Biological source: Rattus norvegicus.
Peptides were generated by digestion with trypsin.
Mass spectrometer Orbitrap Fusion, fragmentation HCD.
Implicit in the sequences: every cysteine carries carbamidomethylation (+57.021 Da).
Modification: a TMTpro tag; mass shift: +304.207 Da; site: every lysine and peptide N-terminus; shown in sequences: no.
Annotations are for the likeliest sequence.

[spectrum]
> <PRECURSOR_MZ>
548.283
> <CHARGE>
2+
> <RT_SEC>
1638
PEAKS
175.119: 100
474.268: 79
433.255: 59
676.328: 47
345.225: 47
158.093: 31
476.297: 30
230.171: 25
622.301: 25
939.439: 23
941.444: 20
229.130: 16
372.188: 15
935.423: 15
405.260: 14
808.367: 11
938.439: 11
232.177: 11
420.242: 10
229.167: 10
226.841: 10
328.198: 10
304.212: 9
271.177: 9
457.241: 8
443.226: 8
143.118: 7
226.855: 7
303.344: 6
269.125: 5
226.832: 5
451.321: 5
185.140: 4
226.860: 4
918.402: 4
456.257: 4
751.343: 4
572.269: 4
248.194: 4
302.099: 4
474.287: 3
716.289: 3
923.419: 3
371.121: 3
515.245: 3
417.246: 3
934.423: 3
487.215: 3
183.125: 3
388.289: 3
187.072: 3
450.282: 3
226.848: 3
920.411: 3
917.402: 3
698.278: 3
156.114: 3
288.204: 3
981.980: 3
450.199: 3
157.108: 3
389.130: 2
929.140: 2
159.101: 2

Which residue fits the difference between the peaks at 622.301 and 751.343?
The gap amounts to 129.042; the matching residue is glutamate (E) at residue mass 129.043.

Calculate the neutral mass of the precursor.
By the relation M = (m/z − 1.00728) × 2, M is 1094.551 Da.

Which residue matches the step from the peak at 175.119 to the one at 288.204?
Delta = 113.085; match: leucine or isoleucine (L/I) (residue mass 113.084).

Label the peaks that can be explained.
175.119	y1 +R
288.204	y2 +L
345.225	y3 +G
474.268	y4 +E
676.328	y6 +SD
420.242	b1 +D
622.301	b3 +SD
751.343	b4 +E
808.367	b5 +G
157.108	y1-H2O
158.093	y1-NH3
271.177	y2-NH3
328.198	y3-NH3
456.257	y4-H2O
457.241	y4-NH3
572.269	y5-NH3
187.072	int. EG
302.099	int. DEG
389.130	int. SDEG

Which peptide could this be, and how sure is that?
DSDEGLR
How sure: almost certain

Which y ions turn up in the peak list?
y1, y2, y3, y4 and y6.

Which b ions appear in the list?
b1, b3, b4 and b5.